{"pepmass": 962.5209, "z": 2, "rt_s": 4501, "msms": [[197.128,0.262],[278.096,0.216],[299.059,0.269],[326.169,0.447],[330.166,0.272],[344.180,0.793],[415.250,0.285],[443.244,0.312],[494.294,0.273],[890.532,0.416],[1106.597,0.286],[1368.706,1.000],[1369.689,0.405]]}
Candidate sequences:
1. ITEVIFDSEPVSISFLK	fairly confident
Calculated monoisotopic mass: 1923.0241 Da
Error: +1.6 ppm
Share of listed intensity explained: 83%
Bond coverage: 6 of 16
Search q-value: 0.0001
Protein match: RHO1 GDP-GTP exchange protein 2 (ROM2, P51862)
Residues: 1191-1207
Identified fragments: 197.128 (b2-H2O+) | 326.169 (b3-H2O+) | 330.166 (int(TEV)) | 344.180 (b3+) | 415.250 (a4+) | 443.244 (b4+) | 494.294 (y4+) | 890.532 (y8+) | 1106.597 (y10+) | 1368.706 (y12+)

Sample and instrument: The sample was prepared from Saccharomyces cerevisiae. The sample: strain: BY4741; material: cells; genotype: ARD1-protein A tagged; treatment: bait Ard1p (NatA); extract: IgG affinity purification of translating ribosomes (sel-TRAP). The sample was digested using trypsin. MS/MS on Q Exactive, fragmentation by HCD.